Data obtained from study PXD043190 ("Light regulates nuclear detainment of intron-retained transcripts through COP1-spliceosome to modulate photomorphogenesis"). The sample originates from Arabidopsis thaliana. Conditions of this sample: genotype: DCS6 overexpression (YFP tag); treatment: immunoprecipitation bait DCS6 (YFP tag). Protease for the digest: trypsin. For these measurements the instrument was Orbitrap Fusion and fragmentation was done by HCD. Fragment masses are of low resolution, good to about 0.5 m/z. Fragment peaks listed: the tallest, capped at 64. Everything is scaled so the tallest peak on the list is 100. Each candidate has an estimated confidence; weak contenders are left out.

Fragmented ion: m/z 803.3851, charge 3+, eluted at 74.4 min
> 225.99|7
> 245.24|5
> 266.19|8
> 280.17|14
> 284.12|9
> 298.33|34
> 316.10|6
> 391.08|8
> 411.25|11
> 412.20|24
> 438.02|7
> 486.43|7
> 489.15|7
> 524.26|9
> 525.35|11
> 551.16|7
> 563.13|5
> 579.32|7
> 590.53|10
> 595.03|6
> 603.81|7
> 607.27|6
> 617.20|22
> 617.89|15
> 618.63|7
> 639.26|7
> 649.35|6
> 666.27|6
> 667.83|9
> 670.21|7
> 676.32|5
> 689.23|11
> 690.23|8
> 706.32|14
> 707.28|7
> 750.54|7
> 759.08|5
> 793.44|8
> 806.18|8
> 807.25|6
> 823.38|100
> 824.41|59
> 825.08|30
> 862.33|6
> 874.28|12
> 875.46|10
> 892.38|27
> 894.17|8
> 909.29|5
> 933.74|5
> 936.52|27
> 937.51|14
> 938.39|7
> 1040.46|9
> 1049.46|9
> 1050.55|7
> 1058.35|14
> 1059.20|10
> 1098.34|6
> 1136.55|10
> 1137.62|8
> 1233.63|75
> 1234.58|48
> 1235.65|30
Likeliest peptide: QYVDEAWPSVPSILPSDAYDR
Certainty: confident, 99%
Modifications: none | Monoisotopic mass: 2407.1332 Da | Share of listed intensity explained: 58% | Cleavages seen: 10 of 20 | Peptide ends: one end was not made by the enzyme
Fragment annotation:
> 225.99|7 <unknown>
> 245.24|5 <unknown>
> 266.19|8 <unknown>
> 280.17|14 <unknown>
> 284.12|9 <unknown>
> 298.33|34 <unknown>
> 316.10|6 <unknown>
> 391.08|8 <b3>
> 411.25|11 <unknown>
> 412.20|24 <y7²⁺>
> 438.02|7 <unknown>
> 486.43|7 <unknown>
> 489.15|7 <b4-NH3>
> 524.26|9 <y4>
> 525.35|11 <y9²⁺>
> 551.16|7 <unknown>
> 563.13|5 <unknown>
> 579.32|7 <b10-H2O²⁺>
> 590.53|10 <unknown>
> 595.03|6 <unknown>
> 603.81|7 <unknown>
> 607.27|6 <a5>
> 617.20|22 <y11²⁺ or b5-H2O>
> 617.89|15 <unknown>
> 618.63|7 <unknown>
> 639.26|7 <y5>
> 649.35|6 <unknown>
> 666.27|6 <unknown>
> 667.83|9 <unknown>
> 670.21|7 <unknown>
> 676.32|5 <unknown>
> 689.23|11 <b6-NH3>
> 690.23|8 <unknown>
> 706.32|14 <b6>
> 707.28|7 <b6 isotope>
> 750.54|7 <unknown>
> 759.08|5 <y14²⁺>
> 793.44|8 <b14²⁺>
> 806.18|8 <unknown>
> 807.25|6 <unknown>
> 823.38|100 <y7>
> 824.41|59 <y7 isotope>
> 825.08|30 <unknown>
> 862.33|6 <unknown>
> 874.28|12 <unknown>
> 875.46|10 <unknown>
> 892.38|27 <b7>
> 894.17|8 <unknown>
> 909.29|5 <unknown>
> 933.74|5 <unknown>
> 936.52|27 <y8>
> 937.51|14 <y8 isotope>
> 938.39|7 <unknown>
> 1040.46|9 <unknown>
> 1049.46|9 <y9>
> 1050.55|7 <y9 isotope>
> 1058.35|14 <unknown>
> 1059.20|10 <unknown>
> 1098.34|6 <unknown>
> 1136.55|10 <y10>
> 1137.62|8 <y10 isotope>
> 1233.63|75 <y11>
> 1234.58|48 <y11 isotope>
> 1235.65|30 <unknown>